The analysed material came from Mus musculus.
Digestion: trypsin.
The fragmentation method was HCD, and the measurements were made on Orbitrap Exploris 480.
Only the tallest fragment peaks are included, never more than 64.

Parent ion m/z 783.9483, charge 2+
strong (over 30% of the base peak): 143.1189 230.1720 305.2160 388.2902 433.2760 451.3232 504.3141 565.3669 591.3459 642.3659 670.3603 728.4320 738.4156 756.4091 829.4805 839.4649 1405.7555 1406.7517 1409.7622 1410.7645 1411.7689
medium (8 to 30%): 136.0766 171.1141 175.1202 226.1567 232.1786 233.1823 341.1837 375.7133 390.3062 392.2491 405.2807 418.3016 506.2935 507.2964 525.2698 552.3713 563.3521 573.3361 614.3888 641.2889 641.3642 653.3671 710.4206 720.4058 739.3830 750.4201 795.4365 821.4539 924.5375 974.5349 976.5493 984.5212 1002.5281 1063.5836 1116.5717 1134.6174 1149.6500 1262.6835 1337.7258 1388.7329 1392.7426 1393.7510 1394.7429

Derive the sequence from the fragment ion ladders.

The neutral mass calculated from the precursor m/z 783.9483 and charge 2+ is 1565.882 Da.

From a start of water plus a proton (19.018), the y ions read from the C-terminal end:
y1 451.3232: +432.3054 = K(+304.21)
y2 565.3669: +114.0437 = N
y3 728.4320: +163.0651 = Y
y4 829.4805: +101.0485 = T
y5 976.5493: +147.0688 = F
y6 1063.5836: +87.0343 = S
y7 1134.6174: +71.0338 = A
From: last y ion; to: whole peptide (MH+); difference: 432.27 = Q with the terminal +304.21

b series, read from the N-terminus, beginning at a proton (1.007):
b1 433.2760: +432.2687 = Q with the terminal +304.21
b2 504.3141: +71.0381 = A
b3 591.3459: +87.0318 = S
b4 738.4156: +147.0697 = F
b5 839.4649: +101.0493 = T
b6 1002.5281: +163.0632 = Y
b7 1116.5717: +114.0436 = N
Step from the last b ion to MH+ less water: 432.31 = K(+304.21)

For the matched peptide, [+304.2071]-QASFTYNK[+304.2071], the calculated mass is 1565.870 Da.

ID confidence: 99%
Fragment ions: 136.0766: Y immonium; 305.2160: intact tag; 405.2807: a1; 433.2760: b1; 451.3232: y1; 504.3141: b2; 563.3521: a3; 565.3669: y2; 573.3361: b3-H2O; 591.3459: b3; 710.4206: y3-H2O; 720.4058: b4-H2O; 728.4320: y3; 738.4156: b4; 821.4539: b5-H2O; 829.4805: y4; 839.4649: b5; 974.5349: a6; 976.5493: y5; 984.5212: b6-H2O; 1002.5281: b6; 1063.5836: y6; 1116.5717: b7; 1134.6174: y7